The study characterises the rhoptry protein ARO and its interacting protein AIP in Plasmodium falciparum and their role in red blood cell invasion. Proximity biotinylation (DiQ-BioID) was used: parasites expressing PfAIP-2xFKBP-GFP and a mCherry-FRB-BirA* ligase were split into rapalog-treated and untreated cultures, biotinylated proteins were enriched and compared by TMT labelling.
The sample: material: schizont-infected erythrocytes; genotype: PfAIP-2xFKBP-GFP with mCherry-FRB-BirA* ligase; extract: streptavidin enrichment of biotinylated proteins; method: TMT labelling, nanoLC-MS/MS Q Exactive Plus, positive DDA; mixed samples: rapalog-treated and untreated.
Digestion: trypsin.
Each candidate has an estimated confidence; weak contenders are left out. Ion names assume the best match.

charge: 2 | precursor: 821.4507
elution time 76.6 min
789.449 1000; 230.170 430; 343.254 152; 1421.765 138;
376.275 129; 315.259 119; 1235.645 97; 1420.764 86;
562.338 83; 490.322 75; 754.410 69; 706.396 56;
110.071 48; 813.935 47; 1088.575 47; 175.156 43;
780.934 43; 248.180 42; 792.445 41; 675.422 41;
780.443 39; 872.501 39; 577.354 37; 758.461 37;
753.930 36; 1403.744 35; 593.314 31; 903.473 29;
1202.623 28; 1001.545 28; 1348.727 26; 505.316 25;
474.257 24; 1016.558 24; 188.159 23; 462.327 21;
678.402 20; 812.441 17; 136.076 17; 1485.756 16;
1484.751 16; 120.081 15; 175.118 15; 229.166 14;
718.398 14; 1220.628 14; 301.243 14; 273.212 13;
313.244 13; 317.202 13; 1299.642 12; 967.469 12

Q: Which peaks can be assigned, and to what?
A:
120.081: imm. F
230.170: tag ion
315.259: a1
343.254: b1
376.275: y1
462.327: a2
490.322: b2
505.316: y2
562.338: y3
577.354: b3
675.422: y4
678.402: a4
706.396: b4
758.461: y5-CH4SO
789.449: p-CH4SO 2+
812.441: p-H2O 2+
872.501: y6-CH4SO
903.473: b6-CH4SO
967.469: b6
1001.545: y7-CH4SO
1016.558: b7-CH4SO
1088.575: y8-CH4SO
1202.623: b9-CH4SO
1235.645: y9-CH4SO
1299.642: y9

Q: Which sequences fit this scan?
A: (+229.16)-IFSENM(+15.99)LGEK(+229.16) (prob. 99%)

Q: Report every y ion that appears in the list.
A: y1, y2, y3, y4 and y9.